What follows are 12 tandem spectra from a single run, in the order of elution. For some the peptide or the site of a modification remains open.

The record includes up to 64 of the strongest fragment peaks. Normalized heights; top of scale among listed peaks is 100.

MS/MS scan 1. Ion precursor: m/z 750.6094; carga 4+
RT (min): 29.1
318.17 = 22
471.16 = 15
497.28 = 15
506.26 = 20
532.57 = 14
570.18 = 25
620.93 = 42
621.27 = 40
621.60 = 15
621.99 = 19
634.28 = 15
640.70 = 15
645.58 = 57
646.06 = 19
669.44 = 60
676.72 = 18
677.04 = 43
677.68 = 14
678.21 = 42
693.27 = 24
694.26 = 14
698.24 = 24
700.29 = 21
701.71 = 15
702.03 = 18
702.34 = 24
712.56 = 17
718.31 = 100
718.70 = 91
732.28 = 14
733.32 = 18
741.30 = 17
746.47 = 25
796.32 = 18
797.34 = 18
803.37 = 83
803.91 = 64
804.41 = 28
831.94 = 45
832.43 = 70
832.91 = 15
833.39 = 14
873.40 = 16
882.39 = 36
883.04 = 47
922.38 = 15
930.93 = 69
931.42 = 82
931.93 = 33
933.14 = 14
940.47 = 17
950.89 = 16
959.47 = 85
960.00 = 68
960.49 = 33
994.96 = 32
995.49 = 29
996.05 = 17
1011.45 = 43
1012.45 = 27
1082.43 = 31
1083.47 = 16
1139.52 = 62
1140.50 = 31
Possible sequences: {"GERGPP(ox)GESGAAGPTGPIGSRGPSGPP(ox)GPDGNK": "long shot"}
Peak assignments:
m/z 318.17: y3
m/z 471.16: y10++ or b10++
m/z 497.28: b5
m/z 506.26: b11++
m/z 570.18: b13++ or y6-NH3
m/z 621.27: y20+++
m/z 669.44: b15++
m/z 698.24: b16++ or y15++
m/z 700.29: y7
m/z 796.32: b8
m/z 797.34: y8
m/z 803.37: y17++ or b18++
m/z 882.39: y19++
m/z 931.42: y20++
m/z 940.47: b10
m/z 959.47: y21++
m/z 994.96: y22++
m/z 1011.45: b11
m/z 1012.45: b11 M+1
m/z 1082.43: b12
m/z 1083.47: b12 M+1
m/z 1139.52: b13
m/z 1140.50: b13 M+1

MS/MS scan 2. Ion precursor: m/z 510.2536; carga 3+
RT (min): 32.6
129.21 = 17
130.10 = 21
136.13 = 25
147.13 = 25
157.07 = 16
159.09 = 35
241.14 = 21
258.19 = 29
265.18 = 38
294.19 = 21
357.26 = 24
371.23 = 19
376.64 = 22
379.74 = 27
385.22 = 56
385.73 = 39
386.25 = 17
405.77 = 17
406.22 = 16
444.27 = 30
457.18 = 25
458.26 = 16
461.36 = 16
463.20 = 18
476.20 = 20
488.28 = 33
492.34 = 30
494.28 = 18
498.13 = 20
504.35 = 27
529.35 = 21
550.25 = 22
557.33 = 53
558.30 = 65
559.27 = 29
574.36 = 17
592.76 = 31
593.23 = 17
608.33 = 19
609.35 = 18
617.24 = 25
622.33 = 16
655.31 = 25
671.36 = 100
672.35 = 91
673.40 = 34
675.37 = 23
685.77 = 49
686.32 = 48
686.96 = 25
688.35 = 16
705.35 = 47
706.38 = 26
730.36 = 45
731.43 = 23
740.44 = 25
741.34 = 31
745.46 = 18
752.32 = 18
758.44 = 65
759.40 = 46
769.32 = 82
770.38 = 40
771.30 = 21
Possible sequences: {"TRWLNSPNTYM(ox)K via the M+2 peak": "near certain"}
Molecular formula: C67H103N19O20S; Source protein: Gamma-adducin (ADD3, Q9UEY8); Protein positions: 437-448
Peak assignments:
m/z 136.13: Imm-Y
m/z 147.13: y1
m/z 159.09: Imm-W
m/z 241.14: b2-NH3
m/z 258.19: b2
m/z 294.19: y2
m/z 379.74: b6++
m/z 385.22: y6++
m/z 444.27: b3
m/z 457.18: y3
m/z 529.35: a4
m/z 557.33: b4
m/z 558.30: y4
m/z 559.27: y4 M+1
m/z 608.33: b10-H2O++
m/z 617.24: b10++
m/z 655.31: y5-NH3
m/z 671.36: b5
m/z 672.35: y5
m/z 673.40: y5 M+1
m/z 740.44: b6-H2O
m/z 758.44: b6
m/z 769.32: y6
m/z 770.38: y6 M+1

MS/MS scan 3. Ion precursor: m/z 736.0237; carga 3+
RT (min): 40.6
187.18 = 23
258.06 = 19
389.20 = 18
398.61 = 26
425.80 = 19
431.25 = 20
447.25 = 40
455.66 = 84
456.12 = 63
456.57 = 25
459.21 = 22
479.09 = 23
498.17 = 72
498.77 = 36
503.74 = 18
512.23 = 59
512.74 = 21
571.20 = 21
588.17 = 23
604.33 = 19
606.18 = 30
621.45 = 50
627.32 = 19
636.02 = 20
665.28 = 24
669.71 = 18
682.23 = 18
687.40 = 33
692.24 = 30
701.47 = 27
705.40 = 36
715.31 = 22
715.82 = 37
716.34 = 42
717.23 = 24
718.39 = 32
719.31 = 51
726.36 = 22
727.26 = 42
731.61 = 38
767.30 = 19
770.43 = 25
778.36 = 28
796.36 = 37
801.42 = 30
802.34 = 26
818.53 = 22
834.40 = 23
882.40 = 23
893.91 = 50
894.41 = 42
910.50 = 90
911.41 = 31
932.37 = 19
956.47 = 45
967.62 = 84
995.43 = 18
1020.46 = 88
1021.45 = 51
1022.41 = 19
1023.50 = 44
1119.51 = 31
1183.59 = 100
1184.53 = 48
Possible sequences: {"PQREGGGNNLYGEEM(ox)VQALK": "very likely"}
Molecular formula: C92H148N28O33S; Source protein: Glutathione synthetase (GSS, P48637); Protein positions: 365-384
Peak assignments:
m/z 398.61: b8++
m/z 455.66: b9++
m/z 459.21: y4
m/z 503.74: b10-NH3++ or b10-H2O++
m/z 512.23: b10++
m/z 665.28: b7-NH3
m/z 682.23: b7
m/z 705.40: y6
m/z 778.36: b8-H2O
m/z 796.36: b8
m/z 834.40: y7
m/z 882.40: a9
m/z 910.50: b9
m/z 911.41: b9 M+1
m/z 1020.46: y9
m/z 1021.45: y9 M+1
m/z 1023.50: b10
m/z 1183.59: y10
m/z 1184.53: y10 M+1

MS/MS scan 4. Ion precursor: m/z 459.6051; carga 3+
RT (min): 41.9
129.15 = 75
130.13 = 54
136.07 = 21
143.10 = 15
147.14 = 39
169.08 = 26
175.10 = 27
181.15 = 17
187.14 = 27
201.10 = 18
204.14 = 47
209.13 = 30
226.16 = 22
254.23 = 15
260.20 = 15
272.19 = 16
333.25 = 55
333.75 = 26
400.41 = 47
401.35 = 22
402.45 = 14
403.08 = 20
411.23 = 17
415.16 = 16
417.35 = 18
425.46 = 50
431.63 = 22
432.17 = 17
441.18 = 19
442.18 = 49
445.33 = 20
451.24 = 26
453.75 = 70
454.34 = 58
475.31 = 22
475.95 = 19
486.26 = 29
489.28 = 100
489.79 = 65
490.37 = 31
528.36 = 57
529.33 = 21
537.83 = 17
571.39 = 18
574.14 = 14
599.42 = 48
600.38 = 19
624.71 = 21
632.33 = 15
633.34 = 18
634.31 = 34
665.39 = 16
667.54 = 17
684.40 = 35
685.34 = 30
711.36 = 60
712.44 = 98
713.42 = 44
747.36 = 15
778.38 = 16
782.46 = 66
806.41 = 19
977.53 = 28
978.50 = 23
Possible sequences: {"TLRDLIHGAPVGK": "near certain"}
Molecular formula: C61H105N19O17; Source protein: Structural maintenance of chromosomes protein 1A (SMC1A, Q14683); Protein positions: 60-72
Peak assignments:
m/z 129.15: y1-H2O
m/z 147.14: y1
m/z 187.14: a2 or y2-NH3
m/z 204.14: y2
m/z 333.25: y7++
m/z 400.41: y4
m/z 411.23: b12+++
m/z 425.46: b7++
m/z 486.26: b4
m/z 489.28: b9++
m/z 528.36: y6
m/z 529.33: y6 M+1
m/z 537.83: b10++
m/z 571.39: a5
m/z 599.42: b5
m/z 600.38: b5 M+1
m/z 665.39: y7
m/z 712.44: b6
m/z 713.42: b6 M+1
m/z 778.38: y8
m/z 977.53: b9

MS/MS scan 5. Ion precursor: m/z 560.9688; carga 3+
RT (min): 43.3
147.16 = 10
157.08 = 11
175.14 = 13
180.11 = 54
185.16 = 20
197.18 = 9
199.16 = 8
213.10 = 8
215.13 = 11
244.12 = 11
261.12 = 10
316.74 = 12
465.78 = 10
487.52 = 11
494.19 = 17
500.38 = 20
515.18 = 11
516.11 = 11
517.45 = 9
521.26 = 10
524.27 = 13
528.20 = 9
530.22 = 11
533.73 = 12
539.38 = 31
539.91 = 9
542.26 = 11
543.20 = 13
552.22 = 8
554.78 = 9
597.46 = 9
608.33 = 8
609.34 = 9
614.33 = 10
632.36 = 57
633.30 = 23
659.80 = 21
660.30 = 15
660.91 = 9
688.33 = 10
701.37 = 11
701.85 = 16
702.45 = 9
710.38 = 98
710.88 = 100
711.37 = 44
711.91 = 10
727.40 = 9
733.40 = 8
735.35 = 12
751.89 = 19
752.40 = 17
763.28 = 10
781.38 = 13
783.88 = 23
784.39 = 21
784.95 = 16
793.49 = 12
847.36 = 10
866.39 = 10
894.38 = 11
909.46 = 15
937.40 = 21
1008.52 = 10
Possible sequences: {"LM(ox)TTLRNTTPNFVR via the M+1 peak": "near certain"}
Molecular formula: C72H122N22O22S; Source protein: Myosin-11 (MYH11, P35749); Protein positions: 664-677
Peak assignments:
m/z 157.08: y1-H2O
m/z 175.14: y1
m/z 261.12: b2
m/z 554.78: precursor-H2O+++
m/z 609.34: y10++
m/z 614.33: y5-H2O
m/z 632.36: y5
m/z 633.30: y5 M+1
m/z 659.80: y11++
m/z 710.88: y12++
m/z 733.40: y6
m/z 783.88: y13++

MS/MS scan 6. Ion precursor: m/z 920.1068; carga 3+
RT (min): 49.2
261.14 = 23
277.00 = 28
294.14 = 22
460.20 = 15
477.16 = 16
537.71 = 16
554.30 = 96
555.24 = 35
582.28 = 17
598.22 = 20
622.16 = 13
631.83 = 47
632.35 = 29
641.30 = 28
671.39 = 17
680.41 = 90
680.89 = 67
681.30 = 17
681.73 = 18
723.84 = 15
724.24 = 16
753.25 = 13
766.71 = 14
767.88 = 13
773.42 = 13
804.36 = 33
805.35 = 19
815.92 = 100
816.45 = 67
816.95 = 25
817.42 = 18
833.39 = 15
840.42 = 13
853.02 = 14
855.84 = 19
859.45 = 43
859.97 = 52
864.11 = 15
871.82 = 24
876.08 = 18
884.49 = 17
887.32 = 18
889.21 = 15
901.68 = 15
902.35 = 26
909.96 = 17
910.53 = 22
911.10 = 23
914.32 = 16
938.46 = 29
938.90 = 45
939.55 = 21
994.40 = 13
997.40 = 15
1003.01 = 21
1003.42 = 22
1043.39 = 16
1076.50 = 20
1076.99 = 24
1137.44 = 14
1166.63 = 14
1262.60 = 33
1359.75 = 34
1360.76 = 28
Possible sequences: {"EAFEEM(ox)EGTSPSSPPPSGVRSPPGLAK via the M+1 peak": "near certain"}
Molecular formula: C118H185N31O43S; Source protein: Tensin-1 (TNS1, Q9HBL0); Protein positions: 1076-1102
Peak assignments:
m/z 477.16: b4
m/z 582.28: y6
m/z 631.83: y13++
m/z 680.41: y14++
m/z 724.24: y15++
m/z 753.25: b6
m/z 804.36: y24+++
m/z 815.92: y17++
m/z 859.45: y18++
m/z 889.21: b17++
m/z 909.96: y19++
m/z 938.90: y20++
m/z 1003.42: y21++
m/z 1076.99: y22++
m/z 1137.44: b22++
m/z 1262.60: y13
m/z 1359.75: y14
m/z 1360.76: y14 M+1

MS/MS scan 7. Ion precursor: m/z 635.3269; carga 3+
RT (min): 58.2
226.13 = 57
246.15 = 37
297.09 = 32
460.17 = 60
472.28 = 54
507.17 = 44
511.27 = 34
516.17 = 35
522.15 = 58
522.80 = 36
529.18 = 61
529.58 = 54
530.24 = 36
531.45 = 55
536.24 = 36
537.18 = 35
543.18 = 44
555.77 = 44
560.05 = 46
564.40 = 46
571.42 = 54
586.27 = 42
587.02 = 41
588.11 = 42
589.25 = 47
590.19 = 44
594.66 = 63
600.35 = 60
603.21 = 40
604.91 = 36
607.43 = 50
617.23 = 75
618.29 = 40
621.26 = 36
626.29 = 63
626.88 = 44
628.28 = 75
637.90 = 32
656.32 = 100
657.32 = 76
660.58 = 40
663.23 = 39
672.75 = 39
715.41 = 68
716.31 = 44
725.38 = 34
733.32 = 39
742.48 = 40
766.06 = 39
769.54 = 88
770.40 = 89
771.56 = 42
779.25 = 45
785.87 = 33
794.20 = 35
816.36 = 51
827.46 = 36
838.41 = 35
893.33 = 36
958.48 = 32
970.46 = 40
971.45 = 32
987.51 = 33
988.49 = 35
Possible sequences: {"YPQAPVIM(ox)GNTSVGPEVK via the M+1 peak": "very likely"}
Molecular formula: C84H135N21O27S; Source protein: Aldehyde oxidase (AOX1, Q06278); Protein positions: 259-276
Peak assignments:
m/z 246.15: y2
m/z 460.17: b4
m/z 472.28: y4
m/z 529.18: y5
m/z 628.28: y6
m/z 656.32: b6
m/z 715.41: y7
m/z 769.54: b7
m/z 816.36: y8
m/z 987.51: y10

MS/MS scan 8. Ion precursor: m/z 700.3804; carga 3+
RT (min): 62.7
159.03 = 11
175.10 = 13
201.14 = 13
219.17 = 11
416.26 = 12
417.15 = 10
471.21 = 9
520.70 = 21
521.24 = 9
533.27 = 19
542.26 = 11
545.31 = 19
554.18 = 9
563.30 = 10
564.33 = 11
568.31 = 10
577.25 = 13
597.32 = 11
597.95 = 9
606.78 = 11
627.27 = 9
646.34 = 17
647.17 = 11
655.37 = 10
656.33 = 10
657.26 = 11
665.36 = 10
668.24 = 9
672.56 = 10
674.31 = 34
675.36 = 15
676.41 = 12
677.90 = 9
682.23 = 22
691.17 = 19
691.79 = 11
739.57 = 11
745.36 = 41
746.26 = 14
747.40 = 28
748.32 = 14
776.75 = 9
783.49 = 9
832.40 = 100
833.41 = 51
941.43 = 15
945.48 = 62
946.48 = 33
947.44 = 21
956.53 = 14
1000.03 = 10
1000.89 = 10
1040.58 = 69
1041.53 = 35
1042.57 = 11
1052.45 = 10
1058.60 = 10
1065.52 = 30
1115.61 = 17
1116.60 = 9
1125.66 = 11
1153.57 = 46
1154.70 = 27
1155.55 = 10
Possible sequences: {"VSAQRLQEAGILSAEELQR via the M+1 peak": "near certain"}
Molecular formula: C88H152N28O31; Source protein: Plectin (PLEC, Q15149); Protein positions: 2790-2808
Peak assignments:
m/z 159.03: a2
m/z 175.10: y1
m/z 416.26: y3
m/z 520.70: b10++ or y9-H2O++
m/z 542.26: b5
m/z 545.31: y4
m/z 568.31: b11-H2O++
m/z 577.25: b11++
m/z 655.37: b6
m/z 656.33: y5-H2O
m/z 657.26: y5-NH3
m/z 674.31: y5
m/z 675.36: y5 M+1
m/z 745.36: y6
m/z 746.26: y6 M+1
m/z 783.49: b7
m/z 832.40: y7
m/z 833.41: y7 M+1
m/z 945.48: y8
m/z 946.48: y8 M+1
m/z 956.53: y17++
m/z 1000.03: y18++
m/z 1040.58: b10
m/z 1041.53: b10 M+1
m/z 1058.60: y9
m/z 1115.61: y10
m/z 1116.60: y10 M+1
m/z 1153.57: b11
m/z 1154.70: b11 M+1

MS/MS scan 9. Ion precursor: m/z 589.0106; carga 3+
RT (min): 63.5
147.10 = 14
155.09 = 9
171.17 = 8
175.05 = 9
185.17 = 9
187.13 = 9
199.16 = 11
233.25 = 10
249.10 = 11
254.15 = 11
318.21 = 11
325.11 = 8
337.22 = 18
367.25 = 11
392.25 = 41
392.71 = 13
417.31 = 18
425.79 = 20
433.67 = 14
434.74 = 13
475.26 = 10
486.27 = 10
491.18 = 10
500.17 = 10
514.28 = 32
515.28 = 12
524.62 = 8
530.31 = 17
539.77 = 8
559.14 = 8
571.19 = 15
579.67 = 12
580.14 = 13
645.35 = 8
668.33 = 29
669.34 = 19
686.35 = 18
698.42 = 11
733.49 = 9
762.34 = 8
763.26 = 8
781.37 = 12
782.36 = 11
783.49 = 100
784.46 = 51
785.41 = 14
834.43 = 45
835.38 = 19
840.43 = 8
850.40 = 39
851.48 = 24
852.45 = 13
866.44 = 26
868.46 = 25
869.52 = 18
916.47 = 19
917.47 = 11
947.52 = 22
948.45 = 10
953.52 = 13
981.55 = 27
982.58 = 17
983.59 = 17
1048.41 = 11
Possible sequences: {"ARSQAPGISLPGVLVGNK via the M+1 peak": "near certain"}
Molecular formula: C77H134N24O23; Source protein: Intraflagellar transport protein 27 homolog (IFT27, Q9BW83); Protein positions: 107-124
Peak assignments:
m/z 147.10: y1
m/z 318.21: y3
m/z 392.25: y8++
m/z 417.31: y4
m/z 425.79: b9-H2O++
m/z 486.27: a5
m/z 491.18: b10++
m/z 514.28: b5
m/z 515.28: b5 M+1
m/z 530.31: y5
m/z 668.33: b7
m/z 686.35: y7
m/z 781.37: b8
m/z 783.49: y8
m/z 784.46: y8 M+1
m/z 850.40: b9-H2O
m/z 851.48: b9-H2O M+1
m/z 868.46: b9
m/z 981.55: b10
m/z 982.58: b10 M+1
m/z 983.59: y10

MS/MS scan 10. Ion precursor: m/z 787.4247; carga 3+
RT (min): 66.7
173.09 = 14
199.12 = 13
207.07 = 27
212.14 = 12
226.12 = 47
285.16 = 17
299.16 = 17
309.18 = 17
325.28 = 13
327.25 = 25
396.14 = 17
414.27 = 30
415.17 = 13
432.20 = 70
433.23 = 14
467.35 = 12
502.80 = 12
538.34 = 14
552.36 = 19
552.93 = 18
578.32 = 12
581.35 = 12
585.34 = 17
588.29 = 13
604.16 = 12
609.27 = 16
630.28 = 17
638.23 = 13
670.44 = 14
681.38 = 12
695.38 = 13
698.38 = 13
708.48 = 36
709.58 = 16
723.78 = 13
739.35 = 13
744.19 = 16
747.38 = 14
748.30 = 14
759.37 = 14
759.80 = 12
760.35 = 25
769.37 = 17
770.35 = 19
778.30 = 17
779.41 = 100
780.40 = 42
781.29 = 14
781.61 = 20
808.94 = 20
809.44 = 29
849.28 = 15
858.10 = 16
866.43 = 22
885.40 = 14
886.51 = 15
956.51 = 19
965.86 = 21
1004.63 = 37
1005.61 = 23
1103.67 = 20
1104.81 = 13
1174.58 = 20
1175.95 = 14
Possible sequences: {"PRIIEVAPQVATQNVNPTPGATS": "near certain"}
Molecular formula: C102H170N30O34; Source protein: Selenide, water dikinase 1 (SEPHS1, P49903); Protein positions: 370-392
Peak assignments:
m/z 207.07: y2
m/z 226.12: a2
m/z 432.20: y5
m/z 433.23: y5 M+1
m/z 502.80: b9++
m/z 552.36: b10++
m/z 581.35: a5
m/z 609.27: b5
m/z 630.28: y7
m/z 708.48: b6
m/z 709.58: b6 M+1
m/z 759.37: b14++
m/z 779.41: b7
m/z 780.40: b7 M+1
m/z 809.44: b15++
m/z 866.43: b16++
m/z 1004.63: b9
m/z 1005.61: b9 M+1
m/z 1103.67: b10
m/z 1104.81: b10 M+1

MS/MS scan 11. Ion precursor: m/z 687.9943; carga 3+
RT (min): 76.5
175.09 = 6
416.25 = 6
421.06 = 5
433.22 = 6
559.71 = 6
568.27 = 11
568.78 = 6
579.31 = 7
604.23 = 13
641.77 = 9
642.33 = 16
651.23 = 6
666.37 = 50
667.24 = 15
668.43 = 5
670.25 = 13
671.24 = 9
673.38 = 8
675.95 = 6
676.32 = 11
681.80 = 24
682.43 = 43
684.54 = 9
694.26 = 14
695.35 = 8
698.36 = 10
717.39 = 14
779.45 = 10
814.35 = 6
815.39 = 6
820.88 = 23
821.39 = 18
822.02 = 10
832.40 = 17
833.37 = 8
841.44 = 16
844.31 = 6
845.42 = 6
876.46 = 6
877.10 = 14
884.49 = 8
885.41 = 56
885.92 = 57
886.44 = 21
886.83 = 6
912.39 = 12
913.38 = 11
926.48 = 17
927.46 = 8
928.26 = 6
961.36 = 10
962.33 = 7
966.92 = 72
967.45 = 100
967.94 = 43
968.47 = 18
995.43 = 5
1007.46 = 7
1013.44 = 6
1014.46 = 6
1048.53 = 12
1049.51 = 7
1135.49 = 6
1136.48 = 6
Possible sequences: {"DFRQFFATSEDLNTNQK via the M+1 peak": "near certain"}
Molecular formula: C90H133N25O31; Source protein: Paternally-expressed gene 3 protein (PEG3, Q9GZU2); Protein positions: 1035-1051
Peak assignments:
m/z 604.23: y5
m/z 666.37: a5
m/z 676.32: b5-H2O
m/z 681.80: precursor-H2O+++
m/z 684.54: y12++
m/z 694.26: b5
m/z 695.35: b5 M+1
m/z 717.39: y6
m/z 814.35: y7-H2O
m/z 832.40: y7
m/z 833.37: y7 M+1
m/z 841.44: b6
m/z 912.39: b7
m/z 961.36: y8
m/z 962.33: y8 M+1
m/z 995.43: b8-H2O
m/z 1013.44: b8
m/z 1048.53: y9
m/z 1049.51: y9 M+1

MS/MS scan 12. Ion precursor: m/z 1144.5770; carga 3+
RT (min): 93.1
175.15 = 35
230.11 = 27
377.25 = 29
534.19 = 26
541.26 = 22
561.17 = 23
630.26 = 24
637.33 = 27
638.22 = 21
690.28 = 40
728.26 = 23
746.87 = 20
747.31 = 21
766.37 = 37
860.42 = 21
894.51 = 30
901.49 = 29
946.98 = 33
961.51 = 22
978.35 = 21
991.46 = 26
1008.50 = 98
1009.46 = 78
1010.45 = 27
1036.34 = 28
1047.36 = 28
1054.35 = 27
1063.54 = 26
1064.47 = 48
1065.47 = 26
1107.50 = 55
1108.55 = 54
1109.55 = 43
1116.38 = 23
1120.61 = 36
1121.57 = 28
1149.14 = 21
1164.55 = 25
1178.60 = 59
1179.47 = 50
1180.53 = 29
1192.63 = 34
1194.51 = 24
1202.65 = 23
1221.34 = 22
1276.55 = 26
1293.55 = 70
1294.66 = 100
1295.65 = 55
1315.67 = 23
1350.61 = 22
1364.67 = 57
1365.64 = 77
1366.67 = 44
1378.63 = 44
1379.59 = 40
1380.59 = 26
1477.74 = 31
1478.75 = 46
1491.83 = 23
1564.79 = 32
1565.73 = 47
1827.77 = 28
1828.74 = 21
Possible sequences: {"LGTTRTPSSYGAGELLDFSLADAVNQEFLTTR via the M+1 peak": "near certain"}
Molecular formula: C150H236N40O52; Source protein: Desmin (DES, P17661); Protein positions: 74-105
Peak assignments:
m/z 175.15: y1
m/z 377.25: y3
m/z 561.17: b11++
m/z 630.26: b6
m/z 637.33: y5
m/z 690.28: b14++
m/z 746.87: b15++
m/z 766.37: y6
m/z 860.42: b17++
m/z 894.51: y7
m/z 901.49: b9
m/z 961.51: y17-H2O++
m/z 991.46: y8-NH3
m/z 1008.50: y8
m/z 1009.46: y8 M+1
m/z 1064.47: b10
m/z 1065.47: b10 M+1
m/z 1107.50: y9
m/z 1164.55: a12
m/z 1178.60: y10
m/z 1179.47: y10 M+1
m/z 1192.63: b12
m/z 1276.55: y11-NH3
m/z 1293.55: y11
m/z 1350.61: a14
m/z 1364.67: y12
m/z 1378.63: b14
m/z 1379.59: b14 M+1
m/z 1477.74: y13
m/z 1491.83: b15
m/z 1564.79: y14

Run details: The material is from Homo sapiens. Recorded for this sample: clinical group: ovarian surgery patients. Proteolysis was carried out with trypsin. Fragmentation by HCD; spectra measured on Orbitrap Eclipse. Expect fragment mass errors of up to 0.5 m/z.